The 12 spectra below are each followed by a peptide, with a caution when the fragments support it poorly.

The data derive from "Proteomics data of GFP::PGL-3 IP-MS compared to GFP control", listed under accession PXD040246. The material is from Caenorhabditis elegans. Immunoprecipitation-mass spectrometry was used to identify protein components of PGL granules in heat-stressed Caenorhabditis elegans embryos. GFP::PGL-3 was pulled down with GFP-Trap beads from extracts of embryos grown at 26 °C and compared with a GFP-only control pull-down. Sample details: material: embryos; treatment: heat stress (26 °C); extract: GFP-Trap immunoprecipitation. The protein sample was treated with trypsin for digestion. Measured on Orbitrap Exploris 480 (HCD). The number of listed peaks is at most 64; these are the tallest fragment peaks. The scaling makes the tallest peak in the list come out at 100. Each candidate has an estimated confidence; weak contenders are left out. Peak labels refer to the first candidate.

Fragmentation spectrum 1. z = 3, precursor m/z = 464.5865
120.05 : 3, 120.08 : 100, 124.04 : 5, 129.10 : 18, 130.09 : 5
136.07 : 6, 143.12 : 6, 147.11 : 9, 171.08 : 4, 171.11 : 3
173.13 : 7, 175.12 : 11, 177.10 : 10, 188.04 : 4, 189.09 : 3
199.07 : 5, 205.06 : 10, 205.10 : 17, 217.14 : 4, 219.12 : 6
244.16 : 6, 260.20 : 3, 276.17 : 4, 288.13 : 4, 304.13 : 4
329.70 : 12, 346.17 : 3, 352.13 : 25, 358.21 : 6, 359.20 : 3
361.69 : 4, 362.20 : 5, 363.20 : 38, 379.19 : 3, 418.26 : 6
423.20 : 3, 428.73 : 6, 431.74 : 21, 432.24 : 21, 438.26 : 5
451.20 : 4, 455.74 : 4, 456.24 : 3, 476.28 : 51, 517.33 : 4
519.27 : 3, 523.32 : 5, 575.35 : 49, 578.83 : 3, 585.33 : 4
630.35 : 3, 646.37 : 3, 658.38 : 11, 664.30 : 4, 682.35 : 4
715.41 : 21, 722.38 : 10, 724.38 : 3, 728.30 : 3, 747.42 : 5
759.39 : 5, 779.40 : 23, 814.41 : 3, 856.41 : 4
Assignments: 147.11 -> y1 +K, 260.20 -> y2 +I, 418.26 -> y4 +SA, 517.33 -> y5 +V, 646.37 -> y6 +E, 747.42 -> y7 +T, 438.26 -> y8++ +K, 523.32 -> y10++ +GI, 129.10 -> y1-H2O, 130.09 -> y1-NH3, 578.83 -> y11-H2O++, 199.07 -> b2-H2O, 856.41 -> b8-H2O, 189.09 -> a2
Suggested sequence: ESEGIKTEVSAIK via the M+1 peak, fairly confident
Elemental formula: C59H103N15O23
Bond coverage: 8 of 12
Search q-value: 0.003
Order taken from the database: E1-E3, G4-I5, S10-A11

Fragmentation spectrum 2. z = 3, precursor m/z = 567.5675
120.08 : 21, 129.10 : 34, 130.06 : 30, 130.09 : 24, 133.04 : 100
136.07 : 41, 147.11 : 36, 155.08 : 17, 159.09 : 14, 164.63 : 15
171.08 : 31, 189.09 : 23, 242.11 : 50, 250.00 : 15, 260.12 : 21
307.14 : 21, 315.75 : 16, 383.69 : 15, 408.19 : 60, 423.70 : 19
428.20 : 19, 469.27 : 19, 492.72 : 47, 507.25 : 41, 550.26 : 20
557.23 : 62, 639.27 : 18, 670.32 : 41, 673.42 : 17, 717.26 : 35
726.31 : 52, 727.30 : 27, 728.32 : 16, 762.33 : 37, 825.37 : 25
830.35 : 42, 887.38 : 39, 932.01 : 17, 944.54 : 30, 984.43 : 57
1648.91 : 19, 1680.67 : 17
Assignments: 147.11 -> y1 +K, 307.14 -> y2 +C(cam), 408.19 -> y3 +T, 507.25 -> y4 +V, 670.32 -> y5 +Y, 830.35 -> y6 +C(cam), 887.38 -> y7 +G, 984.43 -> y8 +P, 492.72 -> y8++, 155.08 -> b2 +PG, 242.11 -> b3 +S, 428.20 -> b4 +W, 557.23 -> b5 +E, 717.26 -> b6 +C(cam), 129.10 -> y1-H2O, 130.09 -> y1-NH3, 133.04 -> Imm-C(cam), 136.07 -> Imm-Y, 159.09 -> Imm-W
Suggested sequence: PGSWEC(cam)PGC(cam)YVTC(cam)K, confident
Elemental formula: C72H105N19O23S3
Bond coverage: 12 of 13
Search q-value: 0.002
Order taken from the database: P1-G2

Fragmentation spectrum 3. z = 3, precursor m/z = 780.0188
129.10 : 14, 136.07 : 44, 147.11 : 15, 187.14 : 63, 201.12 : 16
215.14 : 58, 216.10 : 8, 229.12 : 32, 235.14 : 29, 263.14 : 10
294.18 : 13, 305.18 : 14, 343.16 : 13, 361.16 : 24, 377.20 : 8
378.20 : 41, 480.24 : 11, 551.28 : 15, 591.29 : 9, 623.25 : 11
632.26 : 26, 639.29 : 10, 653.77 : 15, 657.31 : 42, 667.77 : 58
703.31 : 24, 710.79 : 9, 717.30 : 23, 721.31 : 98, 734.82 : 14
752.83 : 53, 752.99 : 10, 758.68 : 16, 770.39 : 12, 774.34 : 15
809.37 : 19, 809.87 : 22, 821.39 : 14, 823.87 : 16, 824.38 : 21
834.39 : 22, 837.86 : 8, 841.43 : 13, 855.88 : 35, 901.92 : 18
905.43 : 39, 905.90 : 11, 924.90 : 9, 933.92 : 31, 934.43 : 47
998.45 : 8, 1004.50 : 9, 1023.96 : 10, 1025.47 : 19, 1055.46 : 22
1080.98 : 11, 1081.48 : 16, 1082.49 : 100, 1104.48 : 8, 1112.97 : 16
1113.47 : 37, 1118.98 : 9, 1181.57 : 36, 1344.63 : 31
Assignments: 147.11 -> y1 +K, 305.18 -> y3 +SA, 721.31 -> y7, 361.16 -> y7++, 834.39 -> y8 +L, 905.43 -> y9 +A, 1004.50 -> y10 +V, 734.82 -> y14++, 855.88 -> y16++ +IE, 933.92 -> y18++ +GV, 998.45 -> y19++ +E, 1055.46 -> y20++ +N, 1112.97 -> y21++ +D, 229.12 -> b2 +ID, 343.16 -> b3 +N, 129.10 -> y1-H2O, 657.31 -> y7-CH4SO, 703.31 -> y7-H2O, 841.43 -> y9-CH4SO, 823.87 -> y16-CH4SO++, 901.92 -> y18-CH4SO++, 1080.98 -> y21-CH4SO++, 201.12 -> a2, 758.68 -> parent-CH4SO+++, 774.34 -> parent-NH3+++, 934.43 -> y18++ M+1, 1081.48 -> y21-CH4SO++ M+1, 1113.47 -> y21++ M+1
Suggested sequence: IDNEGVIEPEEAVALPM(ox)GDSAK and a calcium ion in place of two protons (+37.947 Da), position not fixed by the fragments, fairly confident

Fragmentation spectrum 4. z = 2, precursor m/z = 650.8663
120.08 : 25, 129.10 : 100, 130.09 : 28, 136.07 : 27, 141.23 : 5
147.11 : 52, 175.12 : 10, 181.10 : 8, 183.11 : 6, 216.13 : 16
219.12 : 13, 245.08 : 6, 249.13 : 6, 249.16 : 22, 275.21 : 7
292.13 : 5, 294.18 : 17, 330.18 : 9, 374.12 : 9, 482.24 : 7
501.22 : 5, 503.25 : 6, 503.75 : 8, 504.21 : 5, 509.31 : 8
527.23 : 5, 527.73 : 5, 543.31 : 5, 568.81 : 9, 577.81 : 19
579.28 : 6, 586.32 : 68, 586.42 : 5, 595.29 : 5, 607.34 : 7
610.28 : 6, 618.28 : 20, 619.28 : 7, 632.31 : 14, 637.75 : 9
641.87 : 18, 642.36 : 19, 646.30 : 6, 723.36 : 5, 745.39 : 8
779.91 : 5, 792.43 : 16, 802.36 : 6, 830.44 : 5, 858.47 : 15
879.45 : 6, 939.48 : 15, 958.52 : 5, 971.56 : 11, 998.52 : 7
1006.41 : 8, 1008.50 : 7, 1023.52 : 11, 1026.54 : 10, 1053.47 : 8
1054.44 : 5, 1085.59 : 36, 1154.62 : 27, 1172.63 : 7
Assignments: 147.11 -> y1 +K, 275.21 -> y2 +K, 509.31 -> y4 +SF, 745.39 -> y6 +VD(na), 858.47 -> y7 +L, 971.56 -> y8 +L, 1085.59 -> y9 +N, 543.31 -> y9++, 607.34 -> y10++ +K, 216.13 -> b2 +SK, 330.18 -> b3 +N, 792.43 -> b7, 879.45 -> b8 +S, 1026.54 -> b9 +F, 1154.62 -> b10 +K, 577.81 -> b10++, 129.10 -> y1-H2O, 130.09 -> y1-NH3, 1008.50 -> b9-H2O, 568.81 -> b10-H2O++, 641.87 -> parent-H2O++, 642.36 -> parent-NH3++, 120.08 -> Imm-F
Suggested sequence: SKNLLVDSFKK + a sodium ion in place of a proton (+21.982 Da) (site open), fairly confident

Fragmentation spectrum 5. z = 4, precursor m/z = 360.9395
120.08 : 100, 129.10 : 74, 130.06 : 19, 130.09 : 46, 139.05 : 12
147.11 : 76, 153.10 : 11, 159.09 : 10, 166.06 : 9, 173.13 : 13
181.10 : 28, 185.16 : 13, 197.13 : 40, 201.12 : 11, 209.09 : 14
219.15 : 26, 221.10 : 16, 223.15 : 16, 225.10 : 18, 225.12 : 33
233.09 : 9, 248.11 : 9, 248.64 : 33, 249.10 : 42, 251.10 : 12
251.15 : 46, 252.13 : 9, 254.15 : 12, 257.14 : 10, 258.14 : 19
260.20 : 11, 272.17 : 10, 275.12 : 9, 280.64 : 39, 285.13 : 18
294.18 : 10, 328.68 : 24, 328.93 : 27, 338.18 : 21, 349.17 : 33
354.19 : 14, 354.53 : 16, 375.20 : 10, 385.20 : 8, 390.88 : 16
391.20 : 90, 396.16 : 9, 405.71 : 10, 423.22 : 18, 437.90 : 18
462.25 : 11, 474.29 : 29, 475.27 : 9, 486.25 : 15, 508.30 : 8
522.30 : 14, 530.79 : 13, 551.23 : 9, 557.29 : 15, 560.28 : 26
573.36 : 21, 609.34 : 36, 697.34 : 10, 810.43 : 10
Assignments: 147.11 -> y1 +K, 423.22 -> y3 +FE, 560.28 -> y4 +H, 280.64 -> y4++, 697.34 -> y5 +H, 349.17 -> y5++, 129.10 -> y1-H2O, 130.09 -> y1-NH3, 258.14 -> y2-H2O, 551.23 -> HHFE internal, 120.08 -> Imm-F
Suggested sequence: KDGIIQ(deam)SHHFEK via the M+1 peak, doubtful; KDGIIQSHHFEK via the M+2 peak, doubtful
The extra dalton could be deamidation or an isotope peak.

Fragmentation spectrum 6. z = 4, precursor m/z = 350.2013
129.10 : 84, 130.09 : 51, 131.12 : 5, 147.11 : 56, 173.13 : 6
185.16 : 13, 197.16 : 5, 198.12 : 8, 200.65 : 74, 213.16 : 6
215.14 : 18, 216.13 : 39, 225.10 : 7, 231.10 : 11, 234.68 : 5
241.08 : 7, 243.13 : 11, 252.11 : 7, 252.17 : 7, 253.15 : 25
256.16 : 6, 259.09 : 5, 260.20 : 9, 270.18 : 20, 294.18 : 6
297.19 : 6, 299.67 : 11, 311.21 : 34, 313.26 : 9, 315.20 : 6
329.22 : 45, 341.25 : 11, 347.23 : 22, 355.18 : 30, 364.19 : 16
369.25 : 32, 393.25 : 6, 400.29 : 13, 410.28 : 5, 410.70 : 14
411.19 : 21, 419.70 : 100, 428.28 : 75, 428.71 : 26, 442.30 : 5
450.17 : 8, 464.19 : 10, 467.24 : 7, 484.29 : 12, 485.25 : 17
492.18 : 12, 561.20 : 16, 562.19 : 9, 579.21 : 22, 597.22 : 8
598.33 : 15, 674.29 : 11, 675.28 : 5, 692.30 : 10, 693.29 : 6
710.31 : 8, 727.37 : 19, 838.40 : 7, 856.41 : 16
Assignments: 147.11 -> y1 +K, 260.20 -> y2 +I, 347.23 -> y3 +S, 484.29 -> y4 +H, 598.33 -> y5 +N, 299.67 -> y5++, 727.37 -> y6 +E, 364.19 -> y6++, 856.41 -> y7 +E, 428.71 -> y7++, 485.25 -> y8++ +L, 216.13 -> b2 +SK, 329.22 -> b3 +L, 428.28 -> b4 +V, 129.10 -> y1-H2O, 130.09 -> y1-NH3, 355.18 -> y6-H2O++, 838.40 -> y7-H2O, 419.70 -> y7-H2O++, 198.12 -> b2-H2O, 311.21 -> b3-H2O, 410.28 -> b4-H2O, 400.29 -> a4, 185.16 -> LV-CO internal, 213.16 -> LV internal, 215.14 -> LE-CO internal, 225.10 -> HS internal, 231.10 -> EE-CO internal, 241.08 -> EE-H2O internal, 243.13 -> LE internal, 252.11 -> NH internal, 259.09 -> EE internal, 341.25 -> KLV internal
Suggested sequence: SKLVLEENHSIK via the M+1 peak, confident
Elemental formula: C61H105N17O20
Bond coverage: 10 of 11
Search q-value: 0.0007
Order taken from the database: S1-K2

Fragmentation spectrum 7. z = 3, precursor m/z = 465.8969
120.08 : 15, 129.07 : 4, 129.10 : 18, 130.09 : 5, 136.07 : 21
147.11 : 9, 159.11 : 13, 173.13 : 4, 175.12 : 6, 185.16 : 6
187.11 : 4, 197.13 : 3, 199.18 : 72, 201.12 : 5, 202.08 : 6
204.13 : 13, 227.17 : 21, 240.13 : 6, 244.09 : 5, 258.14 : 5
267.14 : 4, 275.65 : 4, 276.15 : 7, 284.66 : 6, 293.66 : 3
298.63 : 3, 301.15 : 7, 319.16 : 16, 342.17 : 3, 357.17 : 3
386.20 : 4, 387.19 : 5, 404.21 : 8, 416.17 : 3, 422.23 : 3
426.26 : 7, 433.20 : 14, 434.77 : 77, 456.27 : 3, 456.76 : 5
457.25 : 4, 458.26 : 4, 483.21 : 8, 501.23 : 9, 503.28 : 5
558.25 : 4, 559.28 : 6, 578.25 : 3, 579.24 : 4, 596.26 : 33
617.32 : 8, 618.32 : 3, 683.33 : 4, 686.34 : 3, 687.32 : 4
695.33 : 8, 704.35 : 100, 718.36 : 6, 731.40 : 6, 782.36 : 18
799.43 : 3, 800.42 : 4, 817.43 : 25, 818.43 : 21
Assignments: 147.11 -> y1 +K, 204.13 -> y2 +G, 319.16 -> y3 +N(deam), 433.20 -> y4 +N, 596.26 -> y5 +Y, 298.63 -> y5++, 695.33 -> y6 +V, 782.36 -> y7 +S, 258.14 -> b2 +EK, 501.23 -> b4 +NE, 129.10 -> y1-H2O, 130.09 -> y1-NH3, 187.11 -> y2-NH3, 301.15 -> y3-H2O, 416.17 -> y4-NH3, 240.13 -> b2-H2O, 483.21 -> b4-H2O, 683.33 -> b6-H2O, 342.17 -> b6-H2O++, 357.17 -> NEI internal, 136.07 -> Imm-Y
Suggested sequence: EKNEISVYNN(deam)GK, confident
Elemental formula: C59H94N16O23
Bond coverage: 9 of 11
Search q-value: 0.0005
Order taken from the database: E1-K2, N3-E4

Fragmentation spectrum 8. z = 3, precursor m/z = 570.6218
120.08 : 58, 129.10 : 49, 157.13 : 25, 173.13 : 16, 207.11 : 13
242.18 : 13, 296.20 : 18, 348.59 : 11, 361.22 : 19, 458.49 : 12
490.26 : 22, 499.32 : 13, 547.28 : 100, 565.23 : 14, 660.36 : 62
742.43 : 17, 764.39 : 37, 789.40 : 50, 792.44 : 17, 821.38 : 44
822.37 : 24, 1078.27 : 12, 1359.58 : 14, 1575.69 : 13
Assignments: 361.22 -> y3 +SVR, 490.26 -> y4 +E, 547.28 -> y5 +G, 660.36 -> y6 +I, 789.40 -> y7 +E, 821.38 -> b7, 207.11 -> a2, 120.08 -> Imm-F
Suggested sequence: FSNKETNVEIGESVR via the M+1 peak, fairly confident
Elemental formula: C72H117N21O27
Bond coverage: 6 of 14
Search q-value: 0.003
Order taken from the database: F1-N7, S13-R15

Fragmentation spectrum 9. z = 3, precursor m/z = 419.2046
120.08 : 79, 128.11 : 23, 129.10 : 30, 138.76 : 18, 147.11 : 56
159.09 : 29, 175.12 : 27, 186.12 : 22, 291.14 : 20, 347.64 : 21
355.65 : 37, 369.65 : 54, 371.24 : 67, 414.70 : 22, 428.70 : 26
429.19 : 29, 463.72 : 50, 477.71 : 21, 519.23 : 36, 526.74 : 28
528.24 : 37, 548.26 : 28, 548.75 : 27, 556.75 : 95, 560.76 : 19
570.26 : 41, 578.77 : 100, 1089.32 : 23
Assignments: 175.12 -> y1 +R, 371.24 -> y3 +PV, 186.12 -> y3++, 463.72 -> y8++, 528.24 -> y9++ +E, 578.77 -> y10++ +T, 519.23 -> y9-H2O++, 570.26 -> y10-NH3++, 120.08 -> Imm-F
Suggested sequence: VTEVAAEFPVR with a calcium ion in place of two protons (+37.947 Da); the site is not settled, fairly confident

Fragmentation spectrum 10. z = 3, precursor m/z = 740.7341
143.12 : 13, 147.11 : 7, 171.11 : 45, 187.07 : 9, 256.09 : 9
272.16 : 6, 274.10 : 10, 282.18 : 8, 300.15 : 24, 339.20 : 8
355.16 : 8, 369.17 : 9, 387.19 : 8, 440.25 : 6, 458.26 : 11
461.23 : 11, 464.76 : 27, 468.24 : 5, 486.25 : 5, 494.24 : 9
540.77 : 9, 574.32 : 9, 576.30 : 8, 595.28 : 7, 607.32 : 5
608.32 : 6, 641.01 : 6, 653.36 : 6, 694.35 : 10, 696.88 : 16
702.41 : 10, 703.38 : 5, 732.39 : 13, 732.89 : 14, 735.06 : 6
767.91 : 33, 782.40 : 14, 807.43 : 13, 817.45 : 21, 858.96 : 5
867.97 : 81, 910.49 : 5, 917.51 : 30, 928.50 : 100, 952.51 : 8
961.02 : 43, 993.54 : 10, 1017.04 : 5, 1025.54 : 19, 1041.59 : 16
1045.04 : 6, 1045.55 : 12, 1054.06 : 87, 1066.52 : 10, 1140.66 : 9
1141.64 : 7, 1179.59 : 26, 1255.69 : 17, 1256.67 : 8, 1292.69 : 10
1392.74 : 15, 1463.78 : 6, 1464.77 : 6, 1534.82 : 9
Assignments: 147.11 -> y1 +K, 461.23 -> y4 +NAE, 574.32 -> y5 +L, 702.41 -> y6 +K, 928.50 -> y8 +PE, 464.76 -> y8++, 1041.59 -> y9 +I, 1140.66 -> y10 +V, 1255.69 -> y11 +D, 1392.74 -> y12 +H, 696.88 -> y12++, 1463.78 -> y13 +A, 732.39 -> y13++, 1534.82 -> y14 +A, 767.91 -> y14++, 817.45 -> y15++ +V, 867.97 -> y16++ +T, 917.51 -> y17++ +V, 961.02 -> y18++ +S, 641.01 -> y18+++, 1025.54 -> y19++ +E, 1054.06 -> y20++ +G, 171.11 -> b2 +IG, 300.15 -> b3 +E, 387.19 -> b4 +S, 486.25 -> b5 +V, 540.77 -> b11++, 1179.59 -> b12 +V, 1292.69 -> b13 +I, 910.49 -> y8-H2O, 858.96 -> y16-H2O++, 952.51 -> y18-NH3++, 1017.04 -> y19-NH3++, 1045.04 -> y20-H2O++, 1045.55 -> y20-NH3++, 369.17 -> b4-H2O, 468.24 -> b5-H2O, 143.12 -> a2, 272.16 -> a3, 458.26 -> a5, 735.06 -> parent-NH3+++, 187.07 -> GE internal, 256.09 -> GES-H2O internal, 274.10 -> GES internal, 653.36 -> PEKLNA internal, 732.89 -> y13++ M+1, 1464.77 -> y13 M+1
Suggested sequence: IGESVTVAAHDVIPEKLNAEK, confident
Elemental formula: C97H162N26O33
Bond coverage: 17 of 20
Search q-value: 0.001
Peptide ends: one end was not made by the enzyme
Order taken from the database: P14-E15, N18-E20

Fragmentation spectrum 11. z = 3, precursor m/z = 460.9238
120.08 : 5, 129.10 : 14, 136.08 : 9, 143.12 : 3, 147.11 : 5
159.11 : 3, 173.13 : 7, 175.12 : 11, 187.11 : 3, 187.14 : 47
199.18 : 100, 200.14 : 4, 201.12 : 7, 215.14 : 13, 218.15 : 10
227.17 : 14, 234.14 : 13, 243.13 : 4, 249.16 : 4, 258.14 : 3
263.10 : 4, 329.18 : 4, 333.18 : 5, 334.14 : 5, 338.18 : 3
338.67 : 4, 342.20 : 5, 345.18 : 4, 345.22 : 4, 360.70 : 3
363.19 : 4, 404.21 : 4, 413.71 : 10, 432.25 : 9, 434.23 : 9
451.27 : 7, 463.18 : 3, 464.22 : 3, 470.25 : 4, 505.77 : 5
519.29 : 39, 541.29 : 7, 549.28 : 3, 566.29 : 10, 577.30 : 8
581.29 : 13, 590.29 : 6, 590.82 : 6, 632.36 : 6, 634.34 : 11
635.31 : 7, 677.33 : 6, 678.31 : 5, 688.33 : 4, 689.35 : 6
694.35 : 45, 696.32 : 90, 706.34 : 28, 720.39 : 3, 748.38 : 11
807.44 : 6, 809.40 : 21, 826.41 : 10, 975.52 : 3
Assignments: 175.12 -> y1 +R, 590.29 -> y5, 689.35 -> y6 +V, 345.18 -> y6++, 826.41 -> y7 +H, 413.71 -> y7++, 470.25 -> y8++ +L, 505.77 -> y9++ +A, 541.29 -> y10++ +A, 590.82 -> y11++ +V, 634.34 -> y12++ +S, 201.12 -> b2 +IS, 173.13 -> a2
Suggested sequence: ISVAALHVTE(cam)GAR, leaning

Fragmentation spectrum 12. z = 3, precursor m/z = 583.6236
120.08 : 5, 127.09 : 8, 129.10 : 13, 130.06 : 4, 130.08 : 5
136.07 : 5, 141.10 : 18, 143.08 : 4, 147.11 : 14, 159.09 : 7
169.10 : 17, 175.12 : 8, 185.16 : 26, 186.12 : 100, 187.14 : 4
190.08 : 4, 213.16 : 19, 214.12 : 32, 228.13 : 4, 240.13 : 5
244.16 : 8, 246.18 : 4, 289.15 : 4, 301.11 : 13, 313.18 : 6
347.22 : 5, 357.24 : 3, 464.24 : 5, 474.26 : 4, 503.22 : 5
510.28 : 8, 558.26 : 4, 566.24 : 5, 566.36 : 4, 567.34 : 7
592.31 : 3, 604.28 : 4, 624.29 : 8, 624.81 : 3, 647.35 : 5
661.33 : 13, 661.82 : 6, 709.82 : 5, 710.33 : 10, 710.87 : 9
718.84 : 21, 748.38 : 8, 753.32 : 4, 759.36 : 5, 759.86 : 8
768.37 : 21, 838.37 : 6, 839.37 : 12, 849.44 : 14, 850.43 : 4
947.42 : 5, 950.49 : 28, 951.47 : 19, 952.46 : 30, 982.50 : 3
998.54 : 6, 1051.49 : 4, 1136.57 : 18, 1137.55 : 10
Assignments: 147.11 -> y1 +K, 246.18 -> y2 +V, 347.22 -> y3 +T, 510.28 -> y4 +Y, 647.35 -> y5 +H, 748.38 -> y6 +T, 849.44 -> y7 +T, 950.49 -> y8 +T, 1136.57 -> y9 +W, 661.33 -> y11++ +GQ, 718.84 -> y12++ +N(deam), 768.37 -> y13++ +V, 214.12 -> b2 +NV, 313.18 -> b3 +V, 129.10 -> y1-H2O, 130.08 -> y1-NH3, 624.29 -> y10-NH3++, 709.82 -> y12-H2O++, 710.33 -> y12-NH3++, 759.36 -> y13-H2O++, 759.86 -> y13-NH3++, 186.12 -> a2, 301.11 -> N(deam)GQ internal, 503.22 -> TTHY internal, 136.07 -> Imm-Y, 159.09 -> Imm-W
Suggested sequence: NVVN(deam)GQWTTTHYTVK, fairly confident
Elemental formula: C78H117N21O25
Bond coverage: 12 of 14
Order taken from the database: N1-V2, G5-Q6